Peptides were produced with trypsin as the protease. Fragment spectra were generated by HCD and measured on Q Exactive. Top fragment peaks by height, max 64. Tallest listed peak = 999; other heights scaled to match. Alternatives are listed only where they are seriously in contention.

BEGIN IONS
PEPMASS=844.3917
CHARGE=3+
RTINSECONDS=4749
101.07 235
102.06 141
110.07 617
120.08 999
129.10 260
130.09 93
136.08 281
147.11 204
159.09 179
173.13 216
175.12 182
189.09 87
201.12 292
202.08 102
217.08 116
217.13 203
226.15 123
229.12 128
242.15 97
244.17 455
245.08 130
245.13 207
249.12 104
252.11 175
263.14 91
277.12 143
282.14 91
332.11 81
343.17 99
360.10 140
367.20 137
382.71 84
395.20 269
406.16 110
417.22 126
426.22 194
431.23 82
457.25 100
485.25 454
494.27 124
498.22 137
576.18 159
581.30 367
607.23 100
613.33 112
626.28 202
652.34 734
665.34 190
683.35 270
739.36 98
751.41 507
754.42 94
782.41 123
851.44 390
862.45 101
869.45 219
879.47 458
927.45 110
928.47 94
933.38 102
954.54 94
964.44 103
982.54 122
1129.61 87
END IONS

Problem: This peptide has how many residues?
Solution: 22 amino acid residues.

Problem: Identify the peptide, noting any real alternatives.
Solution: FEESNPFISEDEDIQVASVGYR
ID confidence: 0.99

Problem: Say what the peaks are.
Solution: y1 +R = 175.12; y3 +GY = 395.20; y4 +V = 494.27; y5 +S = 581.30; y6 +A = 652.34; y7 +V = 751.41; y8 +Q = 879.47; b2 +FE = 277.12; b3 +E = 406.16; b5 +SN = 607.23; b8 +PFI = 964.44; y8-NH3 = 862.45; y8-H2O^2 = 431.23; a2 = 249.12; int SED = 332.11; int DED = 360.10; Q immonium = 101.07; E immonium = 102.06; F immonium = 120.08; Y immonium = 136.08

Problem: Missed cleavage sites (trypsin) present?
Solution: None present.